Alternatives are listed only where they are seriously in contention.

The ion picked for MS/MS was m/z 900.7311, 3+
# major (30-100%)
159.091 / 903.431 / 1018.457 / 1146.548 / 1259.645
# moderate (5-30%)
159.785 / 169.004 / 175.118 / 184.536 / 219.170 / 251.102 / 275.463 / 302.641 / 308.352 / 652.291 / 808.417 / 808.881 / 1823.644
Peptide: TSNEMVYGEDWEIKN[+0.9840]GTPYFYR [0.60] / anything else [0.40]
Observed mass: 2699.171 Da
Fragment annotation: 159.091 [imm. W], 175.118 [y_1], 903.431 [y_7], 1018.457 [y_8], 1146.548 [y_9], 1259.645 [y_10]

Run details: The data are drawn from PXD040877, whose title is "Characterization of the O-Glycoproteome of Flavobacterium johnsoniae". Species of origin: Flavobacterium johnsoniae UW101. Conditions of this sample: strain: UW101; material: soluble fraction; extract: SDS-PAGE gel bands, trypsin digest. The digesting enzyme was trypsin. Instrument: Orbitrap Fusion Lumos.